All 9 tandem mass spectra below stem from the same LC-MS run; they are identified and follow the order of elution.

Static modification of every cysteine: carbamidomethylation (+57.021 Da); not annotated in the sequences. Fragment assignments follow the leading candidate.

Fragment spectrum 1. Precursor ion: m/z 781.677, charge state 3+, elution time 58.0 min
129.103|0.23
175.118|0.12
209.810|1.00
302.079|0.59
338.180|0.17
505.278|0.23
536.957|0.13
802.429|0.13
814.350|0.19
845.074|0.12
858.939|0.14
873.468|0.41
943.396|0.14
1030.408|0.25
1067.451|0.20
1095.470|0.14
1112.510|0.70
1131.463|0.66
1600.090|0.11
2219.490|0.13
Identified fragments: 175.118 y1, 338.180 y2, 814.350 y6, 943.396 y7, 1030.408 y8, 1131.463 y9, 505.278 b4, 1112.510 b9, 1095.470 b9-NH3
Peptide: KYNVNYTNDVTSEEM(+15.99)EAYR as its M+1 isotope
Chance of being right: 85%
Other candidates: none of these (prob. 15%)
Modified residues: oxidation on M15
Measured neutral mass: 2342.009 Da (M+1 peak)
Order not shown by the fragments: K1-V4, N5-D9, E14-A17

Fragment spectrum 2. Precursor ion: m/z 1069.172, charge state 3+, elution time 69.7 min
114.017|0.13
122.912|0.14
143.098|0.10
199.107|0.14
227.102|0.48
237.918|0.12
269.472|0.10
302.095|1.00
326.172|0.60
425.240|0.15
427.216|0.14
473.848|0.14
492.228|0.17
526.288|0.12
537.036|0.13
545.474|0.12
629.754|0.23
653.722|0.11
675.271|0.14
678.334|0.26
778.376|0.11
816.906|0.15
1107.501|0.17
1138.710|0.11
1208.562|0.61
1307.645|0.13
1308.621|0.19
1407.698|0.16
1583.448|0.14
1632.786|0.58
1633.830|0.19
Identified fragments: 492.228 y4, 678.334 y6, 1107.501 y10, 1208.562 y11, 1307.645 y12, 1632.786 y15, 816.906 y15^2+, 675.271 b6, 629.754 b11^2+, 326.172 internal PEV, 425.240 internal PEVV, 427.216 internal VTPE, 526.288 internal PEVVT
Peptide: MEDNGKPEDNQLVTPEVVTSQDVSVEESK as its M+2 isotope
Chance of being right: 90%
Modified residues: none
Measured neutral mass: 3204.494 Da (M+2 peak)
Order not shown by the fragments: M1-K6, P7-Q11, L12-T14, P15-V17, S20-V23, S24-V25, E26-K29

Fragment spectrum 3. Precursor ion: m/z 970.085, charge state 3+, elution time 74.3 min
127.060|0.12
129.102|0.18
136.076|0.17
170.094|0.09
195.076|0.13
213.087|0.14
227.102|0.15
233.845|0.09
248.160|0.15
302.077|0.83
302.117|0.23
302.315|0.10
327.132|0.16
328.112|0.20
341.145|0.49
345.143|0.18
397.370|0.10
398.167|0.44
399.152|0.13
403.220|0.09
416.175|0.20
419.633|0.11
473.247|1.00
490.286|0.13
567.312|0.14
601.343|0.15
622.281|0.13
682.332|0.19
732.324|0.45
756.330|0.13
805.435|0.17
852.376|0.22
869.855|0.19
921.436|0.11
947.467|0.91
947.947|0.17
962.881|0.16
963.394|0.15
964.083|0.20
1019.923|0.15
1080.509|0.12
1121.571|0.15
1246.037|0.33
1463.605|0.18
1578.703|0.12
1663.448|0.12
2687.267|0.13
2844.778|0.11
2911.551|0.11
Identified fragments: 473.247 y4, 601.343 y5, 805.435 y7, 403.220 y7^2+, 622.281 y10^2+, 732.324 y12^2+, 869.855 y14^2+, 962.881 y16^2+, 1246.037 y21^2+, 345.143 b3, 416.175 b4, 213.087 b2-NH3, 327.132 b3-H2O, 328.112 b3-NH3, 398.167 b4-H2O, 399.152 b4-NH3, 852.376 b8-NH3, 227.102 internal PE, 341.145 internal PEN, 567.312 internal PENII, 136.076 Imm-Y
Peptide: QTDAPENIIDACN(+0.98)GYYCDGFKPNSR as its M+2 isotope
Chance of being right: 90%
Modified residues: deamidation on N13
Measured neutral mass: 2907.233 Da (M+2 peak)
Order not shown by the fragments: Q1-D3, P5-I9, D10-A11, C12-N13, G14-Y15, Y16-D18, G19-F20, P22-R25

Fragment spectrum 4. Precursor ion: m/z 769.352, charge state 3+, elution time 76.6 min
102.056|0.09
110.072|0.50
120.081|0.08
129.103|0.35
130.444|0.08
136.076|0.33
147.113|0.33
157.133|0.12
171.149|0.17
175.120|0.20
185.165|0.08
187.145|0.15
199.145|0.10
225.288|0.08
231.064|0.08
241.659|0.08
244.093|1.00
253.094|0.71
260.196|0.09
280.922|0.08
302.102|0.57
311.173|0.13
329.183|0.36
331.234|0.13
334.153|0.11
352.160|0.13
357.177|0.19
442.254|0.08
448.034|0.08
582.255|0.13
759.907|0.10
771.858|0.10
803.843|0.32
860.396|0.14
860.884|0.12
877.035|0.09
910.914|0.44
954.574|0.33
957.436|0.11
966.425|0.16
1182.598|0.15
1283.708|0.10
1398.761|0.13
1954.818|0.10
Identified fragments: 147.113 y1, 260.196 y2, 331.234 y3, 803.843 y13^2+, 910.914 y15^2+, 244.093 b3, 357.177 b4, 129.103 y1-H2O, 966.425 y16-NH3^2+, 329.183 a4, 102.056 Imm-E, 110.072 Imm-H, 120.081 Imm-F
Peptide: GDAIQTIDM(+15.99)NQDNHFEEALK as its M+1 isotope
Chance of being right: 90%
Modified residues: oxidation on M9
Measured neutral mass: 2305.034 Da (M+1 peak)
Order not shown by the fragments: G1-A3, T6-I7, D8-E17

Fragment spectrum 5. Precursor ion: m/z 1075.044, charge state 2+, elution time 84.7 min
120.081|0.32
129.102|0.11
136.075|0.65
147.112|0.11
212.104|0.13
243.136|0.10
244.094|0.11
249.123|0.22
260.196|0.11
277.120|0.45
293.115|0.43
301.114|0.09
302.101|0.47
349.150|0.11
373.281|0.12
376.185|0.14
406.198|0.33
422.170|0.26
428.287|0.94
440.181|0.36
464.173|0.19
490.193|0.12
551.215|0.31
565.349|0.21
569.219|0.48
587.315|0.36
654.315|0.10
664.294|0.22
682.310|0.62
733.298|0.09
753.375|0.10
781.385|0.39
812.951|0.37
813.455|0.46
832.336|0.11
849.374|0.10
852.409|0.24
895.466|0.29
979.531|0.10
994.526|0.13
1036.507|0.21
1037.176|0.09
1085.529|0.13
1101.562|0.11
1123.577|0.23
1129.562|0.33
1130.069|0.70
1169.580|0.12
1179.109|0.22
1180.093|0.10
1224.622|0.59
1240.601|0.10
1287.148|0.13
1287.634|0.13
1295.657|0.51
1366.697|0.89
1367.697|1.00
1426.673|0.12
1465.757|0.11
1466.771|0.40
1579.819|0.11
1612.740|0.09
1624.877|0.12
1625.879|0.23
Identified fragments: 147.112 y1, 428.287 y4, 565.349 y5, 895.466 y8, 994.526 y9, 1123.577 y10, 1224.622 y11, 1295.657 y12, 1366.697 y13, 1465.757 y14, 277.120 b2, 440.181 b3, 569.219 b4, 682.310 b5, 781.385 b6, 852.409 b7, 129.102 y1-H2O, 422.170 b3-H2O, 551.215 b4-H2O, 664.294 b5-H2O, 249.123 a2, 654.315 a5, 243.136 internal EL, 293.115 internal YE, 406.198 internal YEL, 120.081 Imm-F, 136.075 Imm-Y, 1367.697 y13 13C, 1466.771 y14 13C
Peptide: EFYELVAATEVNSEHPLAK as its M+2 isotope
Chance of being right: 99%
Modified residues: none
Measured neutral mass: 2148.073 Da (M+2 peak)
Order not shown by the fragments: E1-F2, N12-E14, P16-A18

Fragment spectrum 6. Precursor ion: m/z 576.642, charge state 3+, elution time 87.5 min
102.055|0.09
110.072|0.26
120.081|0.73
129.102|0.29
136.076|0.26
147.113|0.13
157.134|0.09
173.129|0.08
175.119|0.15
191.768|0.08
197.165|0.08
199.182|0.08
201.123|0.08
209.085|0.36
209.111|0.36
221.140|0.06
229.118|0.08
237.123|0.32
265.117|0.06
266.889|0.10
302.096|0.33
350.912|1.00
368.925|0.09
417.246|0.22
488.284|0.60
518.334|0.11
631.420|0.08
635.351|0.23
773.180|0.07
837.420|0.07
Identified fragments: 175.119 y1, 417.246 y3, 488.284 y4, 635.351 y5, 518.334 b4, 631.420 b5, 102.055 Imm-E, 120.081 Imm-F, 136.076 Imm-Y
Peptide: KYLLLEEDSFALER as its M+2 isotope
Chance of being right: 99%
Modified residues: none
Measured neutral mass: 1726.904 Da (M+2 peak)
Order not shown by the fragments: K1-L4, E6-S9, L12-E13

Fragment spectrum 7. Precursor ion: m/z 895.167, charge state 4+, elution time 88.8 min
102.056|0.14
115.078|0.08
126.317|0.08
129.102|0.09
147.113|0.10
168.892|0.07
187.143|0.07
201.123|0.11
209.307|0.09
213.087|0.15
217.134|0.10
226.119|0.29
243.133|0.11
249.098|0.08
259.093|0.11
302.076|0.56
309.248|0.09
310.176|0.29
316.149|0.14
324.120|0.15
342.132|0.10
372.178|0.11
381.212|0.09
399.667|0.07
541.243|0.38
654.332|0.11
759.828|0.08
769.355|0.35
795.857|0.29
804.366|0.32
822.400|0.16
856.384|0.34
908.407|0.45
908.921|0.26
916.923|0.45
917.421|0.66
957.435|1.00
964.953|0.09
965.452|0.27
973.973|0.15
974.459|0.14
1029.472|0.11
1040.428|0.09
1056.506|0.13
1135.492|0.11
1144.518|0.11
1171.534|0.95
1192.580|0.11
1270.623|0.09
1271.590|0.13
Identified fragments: 147.113 y1, 310.176 y2, 381.212 y3, 541.243 y4, 654.332 y5, 769.355 y6, 856.384 y7, 957.435 y8, 1056.506 y9, 1171.534 y10, 1040.428 b8, 804.366 b13^2+, 916.923 b15^2+, 974.459 b25^3+, 129.102 y1-H2O, 249.098 b2-NH3, 795.857 b13-NH3^2+, 908.407 b15-NH3^2+, 964.953 b16-NH3^2+, 1029.472 b17-NH3^2+, 1144.518 b19-NH3^2+, 201.123 internal TV, 226.119 internal PQ, 243.133 internal IE, 259.093 internal EE, 316.149 internal TVD, 372.178 internal IEE, 102.056 Imm-E, 917.421 b15^2+ 13C, 965.452 b16-NH3^2+ 13C
Peptide: QHCLNNICPHVYAPQIEETVDVTSDLCAYK as its M+3 isotope
Chance of being right: 90%
Modified residues: only the fixed ones
Measured neutral mass: 3576.639 Da (M+3 peak)
Order not shown by the fragments: Q1-C8, P9-A13, P14-Q15, I16-V20

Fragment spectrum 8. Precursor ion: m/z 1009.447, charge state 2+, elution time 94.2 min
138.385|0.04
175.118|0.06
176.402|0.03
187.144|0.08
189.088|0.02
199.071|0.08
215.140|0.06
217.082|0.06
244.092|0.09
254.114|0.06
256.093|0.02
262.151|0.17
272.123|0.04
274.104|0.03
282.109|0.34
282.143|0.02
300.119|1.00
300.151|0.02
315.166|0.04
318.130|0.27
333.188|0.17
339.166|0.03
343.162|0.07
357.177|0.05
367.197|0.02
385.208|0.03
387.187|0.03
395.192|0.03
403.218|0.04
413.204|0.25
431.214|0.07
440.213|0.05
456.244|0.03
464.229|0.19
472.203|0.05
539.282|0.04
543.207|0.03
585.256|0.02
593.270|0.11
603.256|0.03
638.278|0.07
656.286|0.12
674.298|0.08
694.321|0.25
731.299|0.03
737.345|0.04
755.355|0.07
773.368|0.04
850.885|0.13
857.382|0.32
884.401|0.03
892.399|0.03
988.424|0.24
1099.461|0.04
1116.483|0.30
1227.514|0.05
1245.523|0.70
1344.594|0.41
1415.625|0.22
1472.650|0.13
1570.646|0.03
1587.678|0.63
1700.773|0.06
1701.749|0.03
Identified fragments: 175.118 y1, 262.151 y2, 333.188 y3, 464.229 y4, 593.270 y5, 694.321 y6, 857.382 y7, 988.424 y8, 1116.483 y9, 1245.523 y10, 1344.594 y11, 1415.625 y12, 1472.650 y13, 1587.678 y14, 1700.773 y15, 850.885 y15^2+, 217.082 b2, 318.130 b3, 431.214 b4, 674.298 b7, 773.368 b8, 1099.461 y9-NH3, 1227.514 y10-H2O, 1570.646 y14-NH3, 892.399 y16-H2O^2+, 199.071 b2-H2O, 300.119 b3-H2O, 413.204 b4-H2O, 585.256 b6-H2O, 656.286 b7-H2O, 755.355 b8-H2O, 884.401 b9-H2O, 189.088 a2, 403.218 a4, 187.144 internal TL-CO, 215.140 internal TL, 244.092 internal N(+0.98)GA, 339.166 internal VEQ-H2O, 343.162 internal N(+0.98)GAV, 357.177 internal VEQ, 387.187 internal TLN(+0.98)G
Peptide: DTTLN(+0.98)GAVEQMYTEMASR
Chance of being right: 99%
Modified residues: deamidation on N5
Measured neutral mass: 2016.879 Da
Order not shown by the fragments: D1-T2

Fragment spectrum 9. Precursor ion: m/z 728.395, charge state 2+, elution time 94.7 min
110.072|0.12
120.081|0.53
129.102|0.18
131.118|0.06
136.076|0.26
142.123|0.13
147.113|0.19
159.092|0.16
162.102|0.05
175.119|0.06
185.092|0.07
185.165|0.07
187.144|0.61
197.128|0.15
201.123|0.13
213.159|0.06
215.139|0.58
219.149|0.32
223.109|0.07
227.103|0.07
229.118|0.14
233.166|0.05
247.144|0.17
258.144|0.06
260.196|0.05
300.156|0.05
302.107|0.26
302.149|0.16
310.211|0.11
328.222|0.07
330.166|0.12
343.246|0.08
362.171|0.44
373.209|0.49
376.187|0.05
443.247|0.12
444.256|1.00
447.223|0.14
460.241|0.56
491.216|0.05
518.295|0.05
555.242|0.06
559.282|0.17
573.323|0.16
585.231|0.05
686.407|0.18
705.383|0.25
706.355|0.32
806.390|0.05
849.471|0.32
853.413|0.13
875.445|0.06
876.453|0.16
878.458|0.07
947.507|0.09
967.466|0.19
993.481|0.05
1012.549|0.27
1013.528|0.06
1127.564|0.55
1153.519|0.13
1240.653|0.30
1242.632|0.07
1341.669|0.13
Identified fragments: 147.113 y1, 373.209 y3, 460.241 y4, 573.323 y5, 686.407 y6, 849.471 y7, 1012.549 y8, 1127.564 y9, 1240.653 y10, 215.139 b2, 328.222 b3, 443.247 b4, 129.102 y1-H2O, 258.144 y2-H2O, 197.128 b2-H2O, 310.211 b3-H2O, 187.144 a2, 185.092 internal SP, 201.123 internal LS, 227.103 internal PE, 229.118 internal ID, 330.166 internal TID, 555.242 internal IDYY, 136.076 Imm-Y
Peptide: LTIDYYLLSPEK as its M+1 isotope
Chance of being right: 99%
Modified residues: none
Measured neutral mass: 1454.775 Da (M+1 peak)
Order not shown by the fragments: L1-T2, P10-E11

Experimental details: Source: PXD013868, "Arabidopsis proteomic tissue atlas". Organism: Arabidopsis thaliana. Conditions of this sample: strain: Columbia-0; genotype: wild type. Peptides were produced with trypsin as the protease. The mass spectrometer used was Q Exactive HF, with HCD as the fragmentation method.